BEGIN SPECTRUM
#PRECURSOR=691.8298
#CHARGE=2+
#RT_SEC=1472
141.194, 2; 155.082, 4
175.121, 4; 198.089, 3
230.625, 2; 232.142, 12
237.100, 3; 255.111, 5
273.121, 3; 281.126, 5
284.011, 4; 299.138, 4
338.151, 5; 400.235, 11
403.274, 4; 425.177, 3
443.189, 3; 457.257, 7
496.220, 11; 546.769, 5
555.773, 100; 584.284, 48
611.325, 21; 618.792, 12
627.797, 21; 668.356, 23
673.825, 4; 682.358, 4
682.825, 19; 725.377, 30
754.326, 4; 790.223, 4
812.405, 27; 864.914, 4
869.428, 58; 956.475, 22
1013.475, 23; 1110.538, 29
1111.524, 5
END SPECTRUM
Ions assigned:
155.082	GP internal
175.121	y1
198.089	b3-H2O
232.142	y2
255.111	b4-H2O
273.121	b4
299.138	SGPG internal
400.235	y4
443.189	PGSGSG internal
457.257	y5
496.220	b7-H2O
546.769	y14-H2O^2
555.773	y14^2
584.284	y15^2
611.325	y7
618.792	y16-H2O^2
627.797	y16^2
668.356	y8
682.825	precursor-H2O^2
725.377	y9
754.326	b11-H2O
812.405	y10
869.428	y11
956.475	y12
1013.475	y13
1110.538	y14
Candidate: GASGPGSGSGGPGGPAGR - high, 99%
Modifications: none; Elemental formula: C54H87N21O22; Explained intensity: 91%; From protein: CCR4-NOT transcription complex subunit 11 (CNOT11, Q9UKZ1); Position in protein: 43-60; Organism: Homo sapiens; Observed mass: 1381.645 Da; Order not shown by the fragments: G1-A2, P12-G13, P15-A16

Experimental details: The sample derives from Homo sapiens. The data were collected using HCD fragmentation.